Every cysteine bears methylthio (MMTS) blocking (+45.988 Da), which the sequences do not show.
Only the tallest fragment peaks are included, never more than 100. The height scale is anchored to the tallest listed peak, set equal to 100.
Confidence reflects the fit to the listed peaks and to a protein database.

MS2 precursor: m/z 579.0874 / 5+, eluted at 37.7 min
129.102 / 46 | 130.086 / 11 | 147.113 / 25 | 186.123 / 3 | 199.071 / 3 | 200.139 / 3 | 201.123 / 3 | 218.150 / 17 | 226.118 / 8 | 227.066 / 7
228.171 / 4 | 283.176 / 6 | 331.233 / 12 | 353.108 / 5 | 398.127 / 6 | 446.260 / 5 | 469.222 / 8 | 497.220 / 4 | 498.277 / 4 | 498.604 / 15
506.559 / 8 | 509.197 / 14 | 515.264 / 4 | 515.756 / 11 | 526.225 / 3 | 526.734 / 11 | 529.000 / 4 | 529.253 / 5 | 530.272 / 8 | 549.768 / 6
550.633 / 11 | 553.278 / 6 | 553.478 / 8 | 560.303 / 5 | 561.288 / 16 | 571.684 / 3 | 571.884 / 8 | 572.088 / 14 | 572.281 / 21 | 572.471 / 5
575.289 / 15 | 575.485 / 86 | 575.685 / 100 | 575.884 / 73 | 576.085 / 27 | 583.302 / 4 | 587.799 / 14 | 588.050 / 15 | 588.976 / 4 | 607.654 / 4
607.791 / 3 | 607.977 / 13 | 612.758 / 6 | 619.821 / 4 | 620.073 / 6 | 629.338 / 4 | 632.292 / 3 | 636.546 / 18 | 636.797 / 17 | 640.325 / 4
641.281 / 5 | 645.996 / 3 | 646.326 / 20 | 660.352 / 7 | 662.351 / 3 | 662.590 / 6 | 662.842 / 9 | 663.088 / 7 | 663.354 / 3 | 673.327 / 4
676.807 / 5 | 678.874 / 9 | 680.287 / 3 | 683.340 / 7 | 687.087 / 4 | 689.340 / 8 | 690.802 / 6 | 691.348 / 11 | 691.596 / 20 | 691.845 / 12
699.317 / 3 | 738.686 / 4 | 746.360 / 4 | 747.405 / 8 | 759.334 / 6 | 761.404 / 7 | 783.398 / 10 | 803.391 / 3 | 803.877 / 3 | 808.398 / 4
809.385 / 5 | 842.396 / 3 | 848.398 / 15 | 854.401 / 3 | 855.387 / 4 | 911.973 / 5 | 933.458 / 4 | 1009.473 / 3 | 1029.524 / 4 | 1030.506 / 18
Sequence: EDGNKPGKEDGN(deam)GVHVVKPGDTVN(deam)DIAK (60%); EDGNKPGKEDGNGVHVVKPGDTVN(deam)DIAK isolated at M+1 (30%)
Taxon: Staphylococcus aureus
Peak identities, assuming the first:
147.11: y1
218.15: y2
331.23: y3
446.26: y4
561.29: y5
660.35: y6
761.40: y7
933.46: y9
1030.51: y10
515.76: y10(2+)
629.34: y12(2+)
678.87: y13(2+)
747.41: y14(2+)
498.60: y14(3+)
550.63: y16(3+)
588.98: y17(3+)
607.98: y18(3+)
646.33: y19(3+)
689.34: y20(3+)
783.40: y23(3+)
530.27: y26(5+)
553.28: y27(5+)
641.28: b6
854.40: b25(3+)
129.10: y1-H2O
130.09: y1-NH3
200.14: y2-H2O
201.12: y2-NH3
227.07: b2-H2O
398.13: b4-H2O
526.23: b5-H2O
808.40: b8-H2O
809.39: b8-NH3
469.22: b9-H2O(2+)
526.73: b10-H2O(2+)
612.76: b12-H2O(2+)
690.80: b14-H2O(2+)
759.33: b15-H2O(2+)
575.49: precursor-H2O(5+)
575.69: precursor-NH3(5+)
186.12: internal GK
228.17: internal VK
283.18: internal KPG
553.48: y27(5+) isotope
575.88: precursor-NH3(5+) isotope
576.09: precursor-NH3(5+) 2nd isotope

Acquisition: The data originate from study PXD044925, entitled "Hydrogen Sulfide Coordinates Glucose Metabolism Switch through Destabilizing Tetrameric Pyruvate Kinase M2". Sampled organism(s): Homo sapiens. Conditions of this sample: strain: MDA-MB-231; material: cell lysate; treatment: sodium hydrosulfide (NaHS); dose: 100 nM for 30 min; extract: anti-PKM2 immunoprecipitation. Protease: trypsin. These are HCD spectra.